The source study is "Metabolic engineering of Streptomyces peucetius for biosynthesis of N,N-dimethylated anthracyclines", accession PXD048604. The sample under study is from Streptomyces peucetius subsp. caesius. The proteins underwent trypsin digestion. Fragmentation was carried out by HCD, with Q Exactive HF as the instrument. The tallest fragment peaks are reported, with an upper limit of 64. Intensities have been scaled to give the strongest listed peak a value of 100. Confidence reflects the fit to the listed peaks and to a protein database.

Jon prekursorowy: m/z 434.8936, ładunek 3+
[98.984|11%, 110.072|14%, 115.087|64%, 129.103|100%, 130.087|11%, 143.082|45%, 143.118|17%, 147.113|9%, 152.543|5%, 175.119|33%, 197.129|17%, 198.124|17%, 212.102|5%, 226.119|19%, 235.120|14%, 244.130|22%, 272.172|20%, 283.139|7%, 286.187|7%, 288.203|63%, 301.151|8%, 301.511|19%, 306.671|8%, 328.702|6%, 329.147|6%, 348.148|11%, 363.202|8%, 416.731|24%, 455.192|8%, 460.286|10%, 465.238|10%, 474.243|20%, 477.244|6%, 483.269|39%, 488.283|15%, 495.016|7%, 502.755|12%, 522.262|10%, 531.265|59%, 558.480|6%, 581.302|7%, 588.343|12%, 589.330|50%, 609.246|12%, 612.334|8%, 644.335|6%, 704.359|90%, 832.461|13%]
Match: AAVGGN(+0.98)KDTAEIR
Estimated probability: 0.99
Mods: deamidation on N6; Formula: C53H91N17O21; Mass error: +1.1 ppm; Intensity explained: 54%; Bond coverage: 10 of 12; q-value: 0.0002; Neutral mass: 1301.659 Da
Ion assignments: [(175.119, "y1"), (288.203, "y2"), (488.283, "y4"), (589.330, "y5"), (704.359, "y6"), (416.731, "y7++"), (474.243, "y8++"), (502.755, "y9++"), (531.265, "y10++"), (143.082, "b2"), (465.238, "y8-H2O++"), (522.262, "y10-H2O++"), (581.302, "b7-H2O"), (115.087, "a2"), (244.130, "internal N(+0.98)K"), (301.151, "internal GN(+0.98)K"), (329.147, "internal VGGN(+0.98)")]